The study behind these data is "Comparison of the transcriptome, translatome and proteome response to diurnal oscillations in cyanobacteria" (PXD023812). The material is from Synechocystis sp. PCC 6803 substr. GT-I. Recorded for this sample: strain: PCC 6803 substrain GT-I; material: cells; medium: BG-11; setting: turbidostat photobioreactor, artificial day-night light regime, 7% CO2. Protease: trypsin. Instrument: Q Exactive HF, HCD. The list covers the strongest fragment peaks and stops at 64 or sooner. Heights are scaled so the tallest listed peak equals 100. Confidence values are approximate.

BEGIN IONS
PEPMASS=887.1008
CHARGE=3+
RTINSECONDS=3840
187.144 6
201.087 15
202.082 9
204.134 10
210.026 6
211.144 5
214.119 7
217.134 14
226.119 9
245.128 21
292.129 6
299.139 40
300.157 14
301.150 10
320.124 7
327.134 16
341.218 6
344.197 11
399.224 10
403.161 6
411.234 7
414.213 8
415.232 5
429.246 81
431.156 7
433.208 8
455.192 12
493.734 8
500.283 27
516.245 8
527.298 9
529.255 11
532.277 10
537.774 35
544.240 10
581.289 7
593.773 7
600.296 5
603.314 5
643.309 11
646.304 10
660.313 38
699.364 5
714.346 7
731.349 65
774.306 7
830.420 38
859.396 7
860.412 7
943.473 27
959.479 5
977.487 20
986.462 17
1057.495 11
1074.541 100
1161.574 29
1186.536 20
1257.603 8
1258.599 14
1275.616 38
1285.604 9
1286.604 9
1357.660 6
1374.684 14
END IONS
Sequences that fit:
* YYQN[Deamidated]GFIVAEVVNSPFVAC[Carbamidomethyl]APQGK | fairly high
PTMs: deamidation on N4 and carbamidomethylation on C19; Monoisotopic mass: 2658.2788 Da; Bond coverage: 17 of 23; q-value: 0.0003; Source protein: Slr0147 protein (slr0147, P74446); Organism: Synechocystis sp.; Neutral mass: 2658.281 Da; Residues the ladder does not order: N4-F6, I7-V8, P21-Q22, G23-K24
Identified fragments: 201.087 -> int AE, 202.082 -> int NS, 204.134 -> y2, 214.119 -> int VN, 217.134 -> int PF-CO, 226.119 -> int PQ, 245.128 -> int PF, 292.129 -> int YQ, 299.139 -> a2, 300.157 -> int VAE, 301.150 -> int VNS, 320.124 -> int N[Deamidated]GF, 327.134 -> b2, 344.197 -> int PFV, 399.224 -> int VAEV, 411.234 -> y4-H2O, 415.232 -> int PFVA, 429.246 -> y4, 433.208 -> int N[Deamidated]GFI, 455.192 -> b3, 500.283 -> y5, 529.255 -> y10-NH3²⁺, 537.774 -> y10²⁺, 581.289 -> y11²⁺, 646.304 -> int PFVAC[Carbamidomethyl]A, 660.313 -> y6, 731.349 -> y7, 774.306 -> b6, 830.420 -> y8, 977.487 -> y9, 986.462 -> b8, 1057.495 -> b9, 1074.541 -> y10, 1161.574 -> y11, 1186.536 -> b10, 1257.603 -> y12-H2O, 1258.599 -> y12-NH3, 1275.616 -> y12, 1285.604 -> b11, 1286.604 -> b11 M+1, 1357.660 -> y13-NH3, 1374.684 -> y13